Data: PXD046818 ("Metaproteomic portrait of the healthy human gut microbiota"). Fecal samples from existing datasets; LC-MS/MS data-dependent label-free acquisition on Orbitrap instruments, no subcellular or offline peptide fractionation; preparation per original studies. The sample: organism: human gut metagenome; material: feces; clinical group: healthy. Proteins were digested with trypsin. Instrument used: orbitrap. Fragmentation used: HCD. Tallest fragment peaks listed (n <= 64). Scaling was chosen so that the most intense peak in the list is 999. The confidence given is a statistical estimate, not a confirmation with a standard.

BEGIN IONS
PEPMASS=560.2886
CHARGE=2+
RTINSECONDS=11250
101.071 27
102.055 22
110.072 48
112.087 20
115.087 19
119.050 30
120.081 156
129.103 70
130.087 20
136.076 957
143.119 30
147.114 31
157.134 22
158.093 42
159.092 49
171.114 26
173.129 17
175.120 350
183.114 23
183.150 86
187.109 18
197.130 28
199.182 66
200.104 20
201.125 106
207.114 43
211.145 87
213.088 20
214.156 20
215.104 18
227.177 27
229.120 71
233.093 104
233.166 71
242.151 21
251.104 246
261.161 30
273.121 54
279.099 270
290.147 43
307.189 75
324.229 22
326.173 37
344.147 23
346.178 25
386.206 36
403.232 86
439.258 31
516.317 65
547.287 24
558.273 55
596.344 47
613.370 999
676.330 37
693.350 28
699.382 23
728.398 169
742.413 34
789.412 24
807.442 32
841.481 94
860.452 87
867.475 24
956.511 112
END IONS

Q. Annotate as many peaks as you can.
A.
175.120,y1 +R
290.147,y2 +D
403.232,y3 +I
516.317,y4 +I
613.370,y5 +P
307.189,y5++
728.398,y6 +D
841.481,y7 +I
956.511,y8 +D
279.099,b2 +YD
158.093,y1-NH3
273.121,y2-NH3
386.206,y3-NH3
596.344,y5-NH3
251.104,a2
183.150,internal PI-CO
199.182,internal II-CO
201.125,internal DI-CO
211.145,internal PI
213.088,internal DP
227.177,internal II
229.120,internal DI
324.229,internal PII
326.173,internal IDP
344.147,internal DID
439.258,internal IDPI
112.087,Imm-R-NH3
136.076,Imm-Y

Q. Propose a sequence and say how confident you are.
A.
* YDIDPIIDR, firm, 99%

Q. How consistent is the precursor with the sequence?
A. m/z (calc) = 560.2877; error = +1.7 ppm.

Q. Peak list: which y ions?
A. y1, y2, y3, y4, y5, y6, y7 and y8.